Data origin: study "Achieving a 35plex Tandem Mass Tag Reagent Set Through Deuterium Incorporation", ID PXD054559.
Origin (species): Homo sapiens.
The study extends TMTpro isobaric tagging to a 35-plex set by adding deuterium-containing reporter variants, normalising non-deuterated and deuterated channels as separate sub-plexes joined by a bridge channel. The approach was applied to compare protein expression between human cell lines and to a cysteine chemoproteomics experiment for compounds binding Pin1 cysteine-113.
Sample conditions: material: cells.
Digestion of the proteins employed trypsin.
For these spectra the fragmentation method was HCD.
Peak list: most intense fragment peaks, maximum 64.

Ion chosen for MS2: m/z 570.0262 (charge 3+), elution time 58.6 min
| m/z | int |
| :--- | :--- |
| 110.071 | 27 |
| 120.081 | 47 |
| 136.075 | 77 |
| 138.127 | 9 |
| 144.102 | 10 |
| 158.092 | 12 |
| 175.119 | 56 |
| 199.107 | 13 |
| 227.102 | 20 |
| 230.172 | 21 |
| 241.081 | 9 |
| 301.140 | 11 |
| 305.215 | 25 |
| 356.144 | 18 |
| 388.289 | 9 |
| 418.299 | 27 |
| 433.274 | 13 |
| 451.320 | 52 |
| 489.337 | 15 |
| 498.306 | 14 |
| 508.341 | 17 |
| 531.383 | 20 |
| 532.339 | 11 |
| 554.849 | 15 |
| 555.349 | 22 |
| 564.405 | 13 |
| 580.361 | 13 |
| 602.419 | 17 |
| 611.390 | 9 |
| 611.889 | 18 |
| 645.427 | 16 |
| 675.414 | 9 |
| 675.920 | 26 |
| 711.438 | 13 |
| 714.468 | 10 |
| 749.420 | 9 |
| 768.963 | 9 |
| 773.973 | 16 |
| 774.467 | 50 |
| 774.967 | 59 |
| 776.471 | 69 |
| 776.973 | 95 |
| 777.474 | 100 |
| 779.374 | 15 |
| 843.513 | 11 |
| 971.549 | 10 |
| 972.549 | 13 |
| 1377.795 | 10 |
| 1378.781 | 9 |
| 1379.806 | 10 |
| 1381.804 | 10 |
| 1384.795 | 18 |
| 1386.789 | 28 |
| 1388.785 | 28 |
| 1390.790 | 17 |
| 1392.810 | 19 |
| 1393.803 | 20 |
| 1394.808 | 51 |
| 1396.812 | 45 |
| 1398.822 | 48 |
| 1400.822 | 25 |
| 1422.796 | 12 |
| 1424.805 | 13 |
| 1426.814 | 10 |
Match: (+304.21)-K(+304.21)EELLQALR (0.90)
Modifications: a TMTpro tag on the N-terminus and a TMTpro tag on K1
Theoretical neutral mass: 1707.0540 Da
Precursor mass error: +1.6 ppm
Explained intensity: 10%
Backbone bonds with an ion: 6 of 8
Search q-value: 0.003
From protein: Exonuclease 3'-5' domain-containing protein 2 (EXD2, Q9NVH0)
Species: Homo sapiens
Ions assigned: 175.119 = y1 | 971.549 = y8 | 498.306 = b3^2+ | 554.849 = b4^2+ | 611.390 = b5^2+ | 675.414 = b6^2+ | 158.092 = y1-NH3 | 305.215 = intact tag